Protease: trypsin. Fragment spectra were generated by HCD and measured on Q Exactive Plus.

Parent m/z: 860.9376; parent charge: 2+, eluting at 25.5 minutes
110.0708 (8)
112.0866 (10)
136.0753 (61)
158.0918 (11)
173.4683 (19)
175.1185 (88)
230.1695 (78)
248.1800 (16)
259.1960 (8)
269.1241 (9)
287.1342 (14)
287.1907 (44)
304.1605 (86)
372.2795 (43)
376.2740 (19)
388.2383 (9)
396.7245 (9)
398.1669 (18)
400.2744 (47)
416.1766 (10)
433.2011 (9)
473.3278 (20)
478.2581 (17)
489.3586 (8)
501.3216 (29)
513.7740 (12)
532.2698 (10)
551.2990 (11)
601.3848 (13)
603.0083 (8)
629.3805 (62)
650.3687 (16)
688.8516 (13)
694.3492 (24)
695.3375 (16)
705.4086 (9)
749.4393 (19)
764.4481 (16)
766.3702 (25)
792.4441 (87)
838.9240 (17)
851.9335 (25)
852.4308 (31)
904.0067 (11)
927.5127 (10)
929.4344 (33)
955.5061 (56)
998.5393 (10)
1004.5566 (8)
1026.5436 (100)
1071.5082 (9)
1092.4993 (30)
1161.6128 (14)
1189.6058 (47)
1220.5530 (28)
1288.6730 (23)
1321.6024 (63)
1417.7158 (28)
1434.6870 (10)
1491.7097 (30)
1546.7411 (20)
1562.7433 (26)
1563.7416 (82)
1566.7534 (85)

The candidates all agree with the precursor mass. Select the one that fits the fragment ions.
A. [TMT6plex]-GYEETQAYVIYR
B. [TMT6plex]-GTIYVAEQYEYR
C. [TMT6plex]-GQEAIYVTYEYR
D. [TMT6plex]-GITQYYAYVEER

Pick D, [TMT6plex]-GITQYYAYVEER.

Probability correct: 99%
Marked peaks:
| m/z | ion |
|---|---|
| 112.0866 | Imm-R-NH3 |
| 136.0753 | Imm-Y |
| 158.0918 | y(1)-NH3 |
| 175.1185 | y(1) |
| 230.1695 | intact tag |
| 259.1960 | a(1) |
| 287.1342 | y(2)-NH3 |
| 287.1907 | b(1) |
| 304.1605 | y(2) |
| 372.2795 | a(2) |
| 398.1669 | internal YYA |
| 400.2744 | b(2) |
| 416.1766 | y(3)-NH3 |
| 433.2011 | y(3) |
| 473.3278 | a(3) |
| 501.3216 | b(3) |
| 532.2698 | y(4) |
| 601.3848 | a(4) |
| 629.3805 | b(4) |
| 695.3375 | y(5) |
| 764.4481 | a(5) |
| 766.3702 | y(6) |
| 792.4441 | b(5) |
| 851.9335 | precursor-H2O++ |
| 852.4308 | precursor-NH3++ |
| 927.5127 | a(6) |
| 929.4344 | y(7) |
| 955.5061 | b(6) |
| 1026.5436 | b(7) |
| 1092.4993 | y(8) |
| 1161.6128 | a(8) |
| 1189.6058 | b(8) |
| 1220.5530 | y(9) |
| 1288.6730 | b(9) |
| 1321.6024 | y(10) |
| 1417.7158 | b(10) |
| 1434.6870 | y(11) |